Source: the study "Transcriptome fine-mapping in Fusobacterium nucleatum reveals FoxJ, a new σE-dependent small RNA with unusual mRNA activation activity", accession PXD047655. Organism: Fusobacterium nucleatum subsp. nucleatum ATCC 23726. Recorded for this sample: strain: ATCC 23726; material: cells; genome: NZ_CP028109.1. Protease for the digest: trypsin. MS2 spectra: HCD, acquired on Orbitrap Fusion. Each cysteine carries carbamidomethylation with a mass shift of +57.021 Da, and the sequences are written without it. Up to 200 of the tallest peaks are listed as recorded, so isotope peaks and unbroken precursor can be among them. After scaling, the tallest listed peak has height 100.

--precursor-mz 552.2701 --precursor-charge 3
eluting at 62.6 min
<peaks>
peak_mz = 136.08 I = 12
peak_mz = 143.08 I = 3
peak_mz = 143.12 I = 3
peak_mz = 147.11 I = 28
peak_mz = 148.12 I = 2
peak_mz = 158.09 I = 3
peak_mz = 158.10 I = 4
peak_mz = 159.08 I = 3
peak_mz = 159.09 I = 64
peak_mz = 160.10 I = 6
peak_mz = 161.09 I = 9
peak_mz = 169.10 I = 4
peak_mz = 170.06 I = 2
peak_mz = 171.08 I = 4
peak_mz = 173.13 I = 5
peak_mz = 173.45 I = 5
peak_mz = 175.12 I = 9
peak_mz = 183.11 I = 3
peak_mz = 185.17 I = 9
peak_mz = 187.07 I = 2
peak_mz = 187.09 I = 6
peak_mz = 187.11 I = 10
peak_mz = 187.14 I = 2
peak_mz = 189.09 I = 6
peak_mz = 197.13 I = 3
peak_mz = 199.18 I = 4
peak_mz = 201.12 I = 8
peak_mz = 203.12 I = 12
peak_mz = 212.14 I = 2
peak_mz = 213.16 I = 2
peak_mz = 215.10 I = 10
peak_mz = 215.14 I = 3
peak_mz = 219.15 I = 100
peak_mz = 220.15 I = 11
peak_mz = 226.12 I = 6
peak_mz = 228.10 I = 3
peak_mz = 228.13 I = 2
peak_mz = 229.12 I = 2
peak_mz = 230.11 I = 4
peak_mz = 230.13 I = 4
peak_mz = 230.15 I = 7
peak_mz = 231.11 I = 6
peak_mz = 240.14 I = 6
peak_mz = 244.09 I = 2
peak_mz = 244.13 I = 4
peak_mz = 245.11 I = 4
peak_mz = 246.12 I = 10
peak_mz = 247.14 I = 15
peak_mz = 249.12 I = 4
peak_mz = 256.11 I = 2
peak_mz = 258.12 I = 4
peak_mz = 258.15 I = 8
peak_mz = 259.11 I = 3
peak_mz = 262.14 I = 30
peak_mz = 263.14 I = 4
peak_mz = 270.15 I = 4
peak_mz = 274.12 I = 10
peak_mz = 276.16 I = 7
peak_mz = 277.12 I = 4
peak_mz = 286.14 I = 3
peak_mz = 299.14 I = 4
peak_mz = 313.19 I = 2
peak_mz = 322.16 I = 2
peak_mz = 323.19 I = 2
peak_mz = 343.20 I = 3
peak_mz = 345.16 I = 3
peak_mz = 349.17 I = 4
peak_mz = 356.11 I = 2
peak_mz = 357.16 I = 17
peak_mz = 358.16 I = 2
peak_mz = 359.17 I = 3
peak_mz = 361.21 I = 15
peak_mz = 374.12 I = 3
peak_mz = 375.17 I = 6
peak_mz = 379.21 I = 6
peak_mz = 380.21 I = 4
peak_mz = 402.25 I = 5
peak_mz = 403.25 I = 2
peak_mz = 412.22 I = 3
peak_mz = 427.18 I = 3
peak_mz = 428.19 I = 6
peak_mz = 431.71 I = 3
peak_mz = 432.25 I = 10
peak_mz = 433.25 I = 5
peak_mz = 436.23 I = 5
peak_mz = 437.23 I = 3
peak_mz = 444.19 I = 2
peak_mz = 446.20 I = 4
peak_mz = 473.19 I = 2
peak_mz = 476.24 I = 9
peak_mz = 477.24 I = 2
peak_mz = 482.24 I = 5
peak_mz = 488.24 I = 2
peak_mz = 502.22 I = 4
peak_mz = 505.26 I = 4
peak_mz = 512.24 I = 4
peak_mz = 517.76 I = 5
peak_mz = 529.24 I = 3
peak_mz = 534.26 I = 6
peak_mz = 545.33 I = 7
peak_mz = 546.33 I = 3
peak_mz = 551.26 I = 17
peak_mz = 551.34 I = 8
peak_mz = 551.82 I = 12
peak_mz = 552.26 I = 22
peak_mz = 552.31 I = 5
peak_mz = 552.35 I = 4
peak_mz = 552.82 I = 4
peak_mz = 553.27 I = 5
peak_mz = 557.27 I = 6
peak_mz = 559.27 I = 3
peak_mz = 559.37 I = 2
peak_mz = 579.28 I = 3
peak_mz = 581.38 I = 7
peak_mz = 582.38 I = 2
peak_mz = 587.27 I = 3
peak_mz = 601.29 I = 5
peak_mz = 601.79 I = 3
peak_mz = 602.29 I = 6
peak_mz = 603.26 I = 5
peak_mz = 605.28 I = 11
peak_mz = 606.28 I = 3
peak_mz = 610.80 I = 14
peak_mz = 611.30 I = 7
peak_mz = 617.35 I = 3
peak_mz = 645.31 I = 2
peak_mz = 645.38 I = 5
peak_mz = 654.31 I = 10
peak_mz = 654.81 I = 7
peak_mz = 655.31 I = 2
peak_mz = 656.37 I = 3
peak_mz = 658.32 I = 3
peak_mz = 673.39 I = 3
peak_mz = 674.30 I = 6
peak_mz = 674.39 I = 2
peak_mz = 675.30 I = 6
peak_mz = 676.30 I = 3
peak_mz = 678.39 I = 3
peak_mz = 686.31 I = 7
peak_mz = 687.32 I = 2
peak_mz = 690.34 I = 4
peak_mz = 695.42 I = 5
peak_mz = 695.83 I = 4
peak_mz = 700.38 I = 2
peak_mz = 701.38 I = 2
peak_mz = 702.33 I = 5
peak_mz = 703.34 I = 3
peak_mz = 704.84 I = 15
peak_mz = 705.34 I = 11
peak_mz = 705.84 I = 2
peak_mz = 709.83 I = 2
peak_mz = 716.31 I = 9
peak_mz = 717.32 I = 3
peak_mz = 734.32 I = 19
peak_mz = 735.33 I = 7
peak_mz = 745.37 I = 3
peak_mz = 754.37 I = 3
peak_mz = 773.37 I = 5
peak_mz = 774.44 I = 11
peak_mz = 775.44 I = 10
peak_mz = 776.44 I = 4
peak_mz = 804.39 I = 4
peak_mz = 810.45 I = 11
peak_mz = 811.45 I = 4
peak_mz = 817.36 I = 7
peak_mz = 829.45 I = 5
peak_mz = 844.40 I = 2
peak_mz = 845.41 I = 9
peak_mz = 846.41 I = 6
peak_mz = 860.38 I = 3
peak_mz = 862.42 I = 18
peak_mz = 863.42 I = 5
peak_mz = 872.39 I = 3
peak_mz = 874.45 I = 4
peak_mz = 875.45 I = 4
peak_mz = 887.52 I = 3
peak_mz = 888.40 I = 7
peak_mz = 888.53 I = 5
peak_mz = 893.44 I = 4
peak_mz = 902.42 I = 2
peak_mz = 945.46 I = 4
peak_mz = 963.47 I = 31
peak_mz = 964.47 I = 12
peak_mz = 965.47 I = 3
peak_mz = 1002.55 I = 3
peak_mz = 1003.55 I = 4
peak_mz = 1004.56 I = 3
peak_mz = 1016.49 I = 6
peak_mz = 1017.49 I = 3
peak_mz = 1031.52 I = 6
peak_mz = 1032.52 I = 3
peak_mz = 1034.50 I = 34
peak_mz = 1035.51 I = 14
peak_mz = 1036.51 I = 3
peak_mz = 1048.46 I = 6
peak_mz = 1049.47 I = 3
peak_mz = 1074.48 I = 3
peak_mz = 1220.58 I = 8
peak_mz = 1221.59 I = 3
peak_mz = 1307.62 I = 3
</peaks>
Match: FVTSWATKEEDVDK (0.99)
Molecular formula: C74H111N17O26
Theoretical neutral mass: 1653.7886 Da
Precursor error: -0.1 ppm
Matched intensity: 58%
Bonds covered: 13 of 13
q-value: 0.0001
Order taken from the database: none
Identified fragments: 147.11 y1 | 262.14 y2 | 361.21 y3 | 476.24 y4 | 605.28 y5 | 734.32 y6 | 862.42 y7 | 431.71 y7++ | 963.47 y8 | 482.24 y8++ | 1034.50 y9 | 517.76 y9++ | 1220.58 y10 | 610.80 y10++ | 1307.62 y11 | 654.31 y11++ | 704.84 y12++ | 754.37 y13++ | 247.14 b2 | 244.13 y2-H2O | 245.11 y2-NH3 | 343.20 y3-H2O | 587.27 y5-H2O | 716.31 y6-H2O | 844.40 y7-H2O | 945.46 y8-H2O | 1016.49 y9-H2O | 602.29 y10-NH3++ | 645.31 y11-H2O++ | 695.83 y12-H2O++ | 745.37 y13-H2O++ | 219.15 a2 | 161.09 internal TS-CO | 171.08 internal TS-H2O | 173.13 internal VT-CO | 183.11 internal VT-H2O | 187.11 internal DV-CO | 189.09 internal TS | 201.12 internal VT | 212.14 internal TK-H2O | 215.10 internal DV | 230.13 internal WA-CO | 230.15 internal TK | 240.14 internal KE-H2O | 246.12 internal SW-CO | 256.11 internal SW-H2O | 258.12 internal WA | 258.15 internal KE | 274.12 internal SW | 345.16 internal SWA | 356.11 internal EED-H2O | 357.16 internal TSW-H2O | 359.17 internal WAT | 374.12 internal EED | 375.17 internal TSW | 446.20 internal TSWA | 473.19 internal EEDV | 488.24 internal TKEE | 502.22 internal KEED | 159.09 imm. W | 148.12 y1 13C | 160.10 imm. W 13C | 220.15 a2 13C | 263.14 y2 13C | 358.16 internal TSW-H2O 13C | 477.24 y4 13C | 606.28 y5 13C | 611.30 y10++ 13C | 654.81 y11++ 13C | 655.31 y11++ 13C2 | 705.34 y12++ 13C | 705.84 y12++ 13C2 | 717.32 y6-H2O 13C | 735.33 y6 13C | 863.42 y7 13C | 964.47 y8 13C | 965.47 y8 13C2 | 1017.49 y9-H2O 13C | 1035.51 y9 13C | 1036.51 y9 13C2 | 1221.59 y10 13C